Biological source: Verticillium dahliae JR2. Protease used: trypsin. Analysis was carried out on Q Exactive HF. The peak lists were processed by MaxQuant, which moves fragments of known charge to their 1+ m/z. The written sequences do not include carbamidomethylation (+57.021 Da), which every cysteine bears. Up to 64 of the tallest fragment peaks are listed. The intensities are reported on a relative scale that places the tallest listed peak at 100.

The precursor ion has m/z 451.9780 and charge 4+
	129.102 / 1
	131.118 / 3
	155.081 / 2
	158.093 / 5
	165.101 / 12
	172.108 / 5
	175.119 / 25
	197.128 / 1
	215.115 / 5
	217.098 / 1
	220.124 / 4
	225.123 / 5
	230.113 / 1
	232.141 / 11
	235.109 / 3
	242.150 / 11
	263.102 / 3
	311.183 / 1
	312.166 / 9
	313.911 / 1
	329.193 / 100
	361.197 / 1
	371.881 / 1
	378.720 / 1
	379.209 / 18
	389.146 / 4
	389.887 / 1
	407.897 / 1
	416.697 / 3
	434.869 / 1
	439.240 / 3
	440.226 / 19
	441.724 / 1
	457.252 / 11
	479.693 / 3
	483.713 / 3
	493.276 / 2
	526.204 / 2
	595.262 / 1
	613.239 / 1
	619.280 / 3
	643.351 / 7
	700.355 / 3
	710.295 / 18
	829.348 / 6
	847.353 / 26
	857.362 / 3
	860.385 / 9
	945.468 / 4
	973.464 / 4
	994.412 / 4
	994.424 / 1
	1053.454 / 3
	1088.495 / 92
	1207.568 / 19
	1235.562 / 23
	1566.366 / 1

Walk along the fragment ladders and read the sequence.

Taking the precursor at m/z 451.9780 with its charge of 4+, we get a neutral mass of 1803.883 Da.

Reading from the C-terminal end, the y series starts at water plus a proton (19.018):
y1 175.119: +156.101 = R
y2 232.141: +57.022 = G
y3 329.193: +97.052 = P
y4 457.252: +128.059 = Q
Remaining mass between the last y ion and MH+: 1347.64 = a stretch of undetermined residues

With a proton (1.007) as the starting point, the b ladder from the N-terminus reads:
b2 242.150: +241.143 = a gap that could be L/I + Q
b3 379.209: +137.059 = H
b 700.355: +321.146 = a stretch of undetermined residues
b 860.385: +160.030 = C(+57.02)
b 973.464: +113.079 = L/I
b 1088.495: +115.031 = D
b 1235.562: +147.067 = F

Given the precursor mass, the b ion at 1235.562 and the y ion at 457.252 break bonds that are 113.08 apart: L/I

From these steps alone: (241.143 Da)H(321.146 Da)CLDFLQPGR. Read L as L or I.

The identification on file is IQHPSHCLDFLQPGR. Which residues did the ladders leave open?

IQ accounts for the 241.143 gap (calc. 241.143).
PSH accounts for the 321.146 gap (calc. 321.144).
Peptide mass: 1803.884 Da (calculated).

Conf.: 99%
Peaks accounted for: 329.193 y3; 1088.495 b9; 175.119 y1; 1235.562 b10; 1207.568 a10; 440.226 y4-NH3; 379.209 b3; 710.295 internal PSHCLD; 165.101 y3 2+; 232.141 y2; 457.252 y4; 242.150 b2; 860.385 b7; 312.166 y3-NH3; 158.093 y1-NH3; 215.115 y2-NH3; 225.123 b2-NH3; 945.468 a8; 973.464 b8; 235.109 internal DF-CO; 439.240 y4-H2O; 700.355 b6; 263.102 internal DF; 155.081 internal PG; 311.183 y3-H2O; 361.197 b3-H2O